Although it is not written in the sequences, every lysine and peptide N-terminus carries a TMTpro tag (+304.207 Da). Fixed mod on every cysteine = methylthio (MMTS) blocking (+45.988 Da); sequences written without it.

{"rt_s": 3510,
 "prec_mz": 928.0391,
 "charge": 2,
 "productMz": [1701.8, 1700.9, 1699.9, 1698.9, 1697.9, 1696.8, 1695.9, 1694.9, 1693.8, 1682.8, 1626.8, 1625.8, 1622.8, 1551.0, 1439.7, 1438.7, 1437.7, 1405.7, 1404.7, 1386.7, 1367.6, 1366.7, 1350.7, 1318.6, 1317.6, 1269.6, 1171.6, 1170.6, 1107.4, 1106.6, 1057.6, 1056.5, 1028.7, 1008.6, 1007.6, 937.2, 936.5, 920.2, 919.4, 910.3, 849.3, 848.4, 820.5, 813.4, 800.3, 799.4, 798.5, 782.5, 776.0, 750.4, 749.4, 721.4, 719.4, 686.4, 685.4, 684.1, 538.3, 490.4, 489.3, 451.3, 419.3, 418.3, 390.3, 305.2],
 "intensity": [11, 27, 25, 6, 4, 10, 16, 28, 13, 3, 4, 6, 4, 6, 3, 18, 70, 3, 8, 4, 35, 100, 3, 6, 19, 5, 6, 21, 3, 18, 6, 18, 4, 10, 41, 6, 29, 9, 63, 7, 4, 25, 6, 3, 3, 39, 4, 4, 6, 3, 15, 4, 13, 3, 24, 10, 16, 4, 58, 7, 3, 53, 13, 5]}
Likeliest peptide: IAPYVAHNFSK
Probability: 99%
PTMs: only the fixed ones
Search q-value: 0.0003
From protein: Pyruvate carboxylase, mitochondrial (PC, P11498)
Location: 590-600
Taxon: Homo sapiens
Order not shown by the fragments: none
Assigned peaks: a(1) = 390.3; b(1) = 418.3; b(1)+i = 419.3; y(1) = 451.3; b(2) = 489.3; b(2)+i = 490.4; y(2) = 538.3; y(9)(2+) = 684.1; y(3) = 685.4; y(3)+i = 686.4; y(10)(2+) = 719.4; a(4) = 721.4; b(4) = 749.4; b(4)+i = 750.4; y(4)-17 = 782.5; y(4) = 799.4; y(4)+i = 800.3; a(5) = 820.5; b(5) = 848.4; b(5)+i = 849.3; y(5) = 936.5; y(6) = 1007.6; y(6)+i = 1008.6; a(7) = 1028.7; b(7) = 1056.5; b(7)+i = 1057.6; y(7) = 1106.6; y(7)+i = 1107.4; b(8) = 1170.6; b(8)+i = 1171.6; y(8) = 1269.6; b(9) = 1317.6; b(9)+i = 1318.6; y(9) = 1366.7; y(9)+i = 1367.6; b(10)-18 = 1386.7; b(10) = 1404.7; b(10)+i = 1405.7; y(10) = 1437.7; y(10)+i = 1438.7

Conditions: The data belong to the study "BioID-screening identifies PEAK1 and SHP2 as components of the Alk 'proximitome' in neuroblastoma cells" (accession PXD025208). In terms of species, the sample is from Homo sapiens. Streptavidin pull-down of biotinylated proteins, on-bead LysC/trypsin digestion, TMTpro 16-plex labelling, high-pH reversed-phase fractionation into 5 fractions; nanoLC C18 on Orbitrap Fusion Lumos, SPS-MS3 reporter quantitation. Sample details: strain: neuroblastoma cell line expressing inducible ALK-BirA*; material: cells; extract: streptavidin pull-down of biotinylated proteins. Cleaved with trypsin. Spectra were recorded on Orbitrap Fusion Lumos using CID fragmentation. Fragment tolerance: 0.5 m/z.